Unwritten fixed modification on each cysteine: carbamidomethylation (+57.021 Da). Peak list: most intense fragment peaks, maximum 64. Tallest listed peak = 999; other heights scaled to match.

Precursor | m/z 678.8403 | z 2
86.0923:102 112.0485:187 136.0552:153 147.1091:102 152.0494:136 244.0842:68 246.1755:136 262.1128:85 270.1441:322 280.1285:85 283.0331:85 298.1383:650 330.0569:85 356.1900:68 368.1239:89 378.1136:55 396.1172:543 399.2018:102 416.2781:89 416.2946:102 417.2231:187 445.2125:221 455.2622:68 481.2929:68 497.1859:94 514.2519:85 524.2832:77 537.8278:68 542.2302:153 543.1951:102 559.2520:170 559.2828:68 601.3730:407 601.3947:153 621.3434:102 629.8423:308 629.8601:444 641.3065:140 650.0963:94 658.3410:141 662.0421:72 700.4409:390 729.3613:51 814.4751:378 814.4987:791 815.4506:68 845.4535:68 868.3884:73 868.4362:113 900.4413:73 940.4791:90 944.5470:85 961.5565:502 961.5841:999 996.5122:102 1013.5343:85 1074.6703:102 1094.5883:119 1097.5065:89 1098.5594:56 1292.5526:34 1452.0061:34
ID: S[Phospho]DLFNVNAGIVK
Match confidence: 0.99
Mods: phosphorylation on S1 | Monoisotopic mass: 1355.6486 Da | Error: +12.8 ppm | Cleavages seen: 6 of 11 | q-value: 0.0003 | Organism: Escherichia coli | Residues whose order the peaks leave open: S1-D2, N7-A8, G9-K12
Labelled peaks: 283.03 b2, 298.14 b3-H3PO4, 368.12 a3, 378.11 b3-H2O, 396.12 b3, 399.20 internal NVNA, 416.29 y4, 445.21 b4-H3PO4, 537.83 y10(2+), 543.20 b4, 559.25 b5-H3PO4, 601.37 y6, 629.84 p-H3PO4(2+), 700.44 y7, 814.48 y8, 900.44 b9-H3PO4, 944.55 y9-NH3, 961.56 y9, 1013.53 b10-H3PO4

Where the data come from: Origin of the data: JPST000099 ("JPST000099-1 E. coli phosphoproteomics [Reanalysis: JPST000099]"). The sample was prepared from Escherichia coli. Experimental condition: extract: phosphopeptide enrichment. The digesting enzyme was trypsin. Instrument used: TripleTOF 5600.